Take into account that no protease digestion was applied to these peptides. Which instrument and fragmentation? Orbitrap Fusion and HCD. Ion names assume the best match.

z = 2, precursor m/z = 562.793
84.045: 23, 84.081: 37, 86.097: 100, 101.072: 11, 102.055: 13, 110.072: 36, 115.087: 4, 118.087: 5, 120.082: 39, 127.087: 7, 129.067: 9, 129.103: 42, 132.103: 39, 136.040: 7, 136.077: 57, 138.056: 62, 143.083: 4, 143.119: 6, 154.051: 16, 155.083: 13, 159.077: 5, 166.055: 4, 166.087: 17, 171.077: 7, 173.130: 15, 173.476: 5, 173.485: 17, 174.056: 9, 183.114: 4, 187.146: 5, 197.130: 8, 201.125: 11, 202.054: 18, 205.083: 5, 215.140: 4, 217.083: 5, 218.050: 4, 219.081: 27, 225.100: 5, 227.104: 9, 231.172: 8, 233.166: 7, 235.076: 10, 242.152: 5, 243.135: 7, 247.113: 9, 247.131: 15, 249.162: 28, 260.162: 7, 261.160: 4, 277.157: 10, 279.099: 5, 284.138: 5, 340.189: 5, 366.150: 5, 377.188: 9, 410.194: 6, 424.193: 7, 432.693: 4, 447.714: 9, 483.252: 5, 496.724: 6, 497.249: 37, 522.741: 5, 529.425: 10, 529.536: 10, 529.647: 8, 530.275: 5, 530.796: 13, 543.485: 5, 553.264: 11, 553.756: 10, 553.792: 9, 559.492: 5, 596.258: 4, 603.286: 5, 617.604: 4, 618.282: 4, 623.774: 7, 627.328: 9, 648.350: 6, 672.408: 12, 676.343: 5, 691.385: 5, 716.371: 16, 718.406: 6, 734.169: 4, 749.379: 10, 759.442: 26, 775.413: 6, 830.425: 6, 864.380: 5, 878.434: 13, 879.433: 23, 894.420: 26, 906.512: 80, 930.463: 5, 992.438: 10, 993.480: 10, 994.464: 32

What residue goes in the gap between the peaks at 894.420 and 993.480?
The separation is 99.060, consistent with valine (V) at residue mass 99.068.

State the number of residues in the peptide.
10 residues in total.

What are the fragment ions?
y1 = 132.103 | y2 = 231.172 | y6 = 672.408 | y7 = 759.442 | y8 = 906.512 | b2 = 219.081 | b3 = 366.150 | b8 = 894.420 | b8++ = 447.714 | b9 = 993.480 | b9++ = 497.249 | b2-CH4SO = 155.083 | b8-CH4SO = 830.425 | parent-CH4SO++ = 530.796 | parent-H2O++ = 553.792 | immonium E-H2O = 84.045 | immonium L/I = 86.097 | immonium E = 102.055 | immonium F = 120.082

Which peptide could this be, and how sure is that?
1. AM[+15.9949]FSGRVEVL [0.99]

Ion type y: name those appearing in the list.
y1, y2, y6, y7 and y8.

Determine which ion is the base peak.
The ion immonium L/I gives the peak at m/z 86.097; it corresponds to the immonium ion of leucine or isoleucine.